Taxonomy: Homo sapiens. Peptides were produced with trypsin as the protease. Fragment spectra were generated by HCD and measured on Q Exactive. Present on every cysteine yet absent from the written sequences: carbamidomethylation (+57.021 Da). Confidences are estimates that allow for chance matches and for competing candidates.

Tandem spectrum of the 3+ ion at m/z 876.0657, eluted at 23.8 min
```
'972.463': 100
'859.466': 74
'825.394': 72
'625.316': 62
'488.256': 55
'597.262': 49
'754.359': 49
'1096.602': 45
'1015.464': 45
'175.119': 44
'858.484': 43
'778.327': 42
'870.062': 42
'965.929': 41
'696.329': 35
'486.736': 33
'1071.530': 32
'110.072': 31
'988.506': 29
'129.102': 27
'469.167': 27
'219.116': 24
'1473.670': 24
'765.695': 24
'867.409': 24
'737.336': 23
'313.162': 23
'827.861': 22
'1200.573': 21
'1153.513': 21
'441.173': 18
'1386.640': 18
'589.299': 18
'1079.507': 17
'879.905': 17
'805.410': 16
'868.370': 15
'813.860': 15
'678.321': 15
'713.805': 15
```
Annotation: y1 at 175.119, y5 at 488.256, y6 at 625.316, y6 2+ at 313.162, y7 at 754.359, y8 at 825.394, y9 at 972.463, y9 2+ at 486.736, y10 at 1071.530, y11 at 1200.573, y13 at 1386.640, y14 at 1473.670, y14 2+ at 737.336, y17 2+ at 879.905, y19 2+ at 965.929, y20 2+ at 1015.464, y21 2+ at 1079.507, y22 3+ at 765.695, b4 at 469.167, b5 at 597.262, b6 at 696.329, b8 at 868.370, b11 at 1153.513, b14 2+ at 713.805, b15 2+ at 778.327, b16 2+ at 827.861, b6-H2O at 678.321, a4 at 441.173, precursor-H2O 3+ at 870.062, imm. H at 110.072
Top candidate: SQ[Deamidated]DHKVGDEGVSGEEVFAEHGGQAR, 95%
Explained intensity: 77%
Protein's organism: Homo sapiens
Residues the ladder does not order: S1-D3, G7-D8, E9-V11, G13-E14, G21-A24